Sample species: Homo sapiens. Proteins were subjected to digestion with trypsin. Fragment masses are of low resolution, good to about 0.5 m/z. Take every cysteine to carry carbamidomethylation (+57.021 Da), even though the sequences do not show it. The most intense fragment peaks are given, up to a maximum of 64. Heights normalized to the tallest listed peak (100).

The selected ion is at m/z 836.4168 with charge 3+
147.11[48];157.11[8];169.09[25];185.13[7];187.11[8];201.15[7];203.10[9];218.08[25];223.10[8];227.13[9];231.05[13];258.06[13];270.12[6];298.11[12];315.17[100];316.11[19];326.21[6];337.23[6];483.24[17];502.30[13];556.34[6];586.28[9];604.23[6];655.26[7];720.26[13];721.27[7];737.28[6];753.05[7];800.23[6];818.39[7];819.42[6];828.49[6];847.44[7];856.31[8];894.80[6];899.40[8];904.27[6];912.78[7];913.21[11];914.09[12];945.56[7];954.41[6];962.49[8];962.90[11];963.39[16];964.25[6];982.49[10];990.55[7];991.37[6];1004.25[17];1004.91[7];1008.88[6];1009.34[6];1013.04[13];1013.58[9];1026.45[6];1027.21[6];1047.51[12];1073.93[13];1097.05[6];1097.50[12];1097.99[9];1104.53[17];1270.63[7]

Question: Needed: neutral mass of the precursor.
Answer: The calculation (m/z − 1.00728) × 3 returns 2506.229 Da.

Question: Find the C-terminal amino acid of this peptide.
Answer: Glutamine (Q)

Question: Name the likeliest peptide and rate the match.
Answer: VPEPCHPKVPEPCPSIVTPAPAQ (near certain)

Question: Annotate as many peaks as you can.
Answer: y1 = 147.11, a2 = 169.09, y2-NH3 = 201.15, y2 = 218.08, y3-NH3 or a3 = 298.11, y3 = 315.17, b3 = 326.21, y5 = 483.24, b6 = 720.26, b6 isotope = 721.27, b15-H2O 2+ = 847.44, b15 2+ = 856.31, b16 2+ = 913.21, b8 = 945.56, b17 2+ or y10-H2O = 962.49, y18 2+ or y10-NH3 = 963.39, b18-H2O 2+ = 1004.25, b18 2+ = 1013.04, b9-H2O = 1026.45, b20 2+ = 1097.50, b11 = 1270.63

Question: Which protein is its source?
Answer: Cornifin-B (SPRR1B, P22528), residues 61 to 83.

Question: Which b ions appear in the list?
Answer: b3, b6, b8, b11, b15, b16, b18 and b20.